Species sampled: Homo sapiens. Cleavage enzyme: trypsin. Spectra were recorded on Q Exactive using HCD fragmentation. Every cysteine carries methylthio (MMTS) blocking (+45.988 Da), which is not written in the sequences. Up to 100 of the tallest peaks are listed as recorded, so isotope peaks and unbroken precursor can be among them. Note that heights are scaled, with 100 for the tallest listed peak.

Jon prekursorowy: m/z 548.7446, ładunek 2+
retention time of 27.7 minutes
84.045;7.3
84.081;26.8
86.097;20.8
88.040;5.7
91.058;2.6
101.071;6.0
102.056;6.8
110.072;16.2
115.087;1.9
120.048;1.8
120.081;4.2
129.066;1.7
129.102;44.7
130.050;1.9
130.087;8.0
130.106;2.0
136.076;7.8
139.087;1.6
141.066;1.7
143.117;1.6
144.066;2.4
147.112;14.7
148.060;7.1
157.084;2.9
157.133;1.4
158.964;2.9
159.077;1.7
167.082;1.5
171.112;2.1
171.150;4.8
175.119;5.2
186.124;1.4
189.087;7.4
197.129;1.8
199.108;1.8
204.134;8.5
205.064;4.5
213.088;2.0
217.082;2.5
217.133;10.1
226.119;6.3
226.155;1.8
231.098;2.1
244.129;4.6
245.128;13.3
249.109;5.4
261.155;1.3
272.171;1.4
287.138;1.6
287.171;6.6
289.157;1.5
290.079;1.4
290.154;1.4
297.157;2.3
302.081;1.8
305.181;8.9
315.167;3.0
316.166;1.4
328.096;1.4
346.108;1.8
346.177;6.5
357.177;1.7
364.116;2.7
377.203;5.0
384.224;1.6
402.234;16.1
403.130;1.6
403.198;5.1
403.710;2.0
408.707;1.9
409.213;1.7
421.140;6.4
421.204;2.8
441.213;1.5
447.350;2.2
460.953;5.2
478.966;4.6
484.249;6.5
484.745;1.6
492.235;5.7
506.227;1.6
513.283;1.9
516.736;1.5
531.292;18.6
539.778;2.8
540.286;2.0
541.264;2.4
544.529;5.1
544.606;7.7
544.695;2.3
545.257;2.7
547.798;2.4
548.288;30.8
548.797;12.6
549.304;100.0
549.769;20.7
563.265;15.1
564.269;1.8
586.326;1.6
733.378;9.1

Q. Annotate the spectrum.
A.
| m/z | ion |
|---|---|
| 148.060 | y1 |
| 249.109 | y2 |
| 377.203 | y3 |
| 492.235 | y4 |
| 563.265 | y5 |
| 733.378 | y7 |
| 217.082 | b2 |
| 364.116 | b3 |
| 421.140 | b4 |
| 130.050 | y1-H2O |
| 231.098 | y2-H2O |
| 545.257 | y5-H2O |
| 346.108 | b3-H2O |
| 403.130 | b4-H2O |
| 541.264 | b6-CH4SO |
| 88.040 | a1 |
| 189.087 | a2 |
| 315.167 | int ADK |
| 357.177 | int GIAD |
| 84.045 | E-H2O immonium |
| 84.081 | K-NH3 immonium |
| 86.097 | L/I immonium |
| 102.056 | E immonium |
| 564.269 | y5 13C |

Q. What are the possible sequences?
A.
  DTM[Oxidation]GIADKTE - 0.99

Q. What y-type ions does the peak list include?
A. y1, y2, y3, y4, y5 and y7.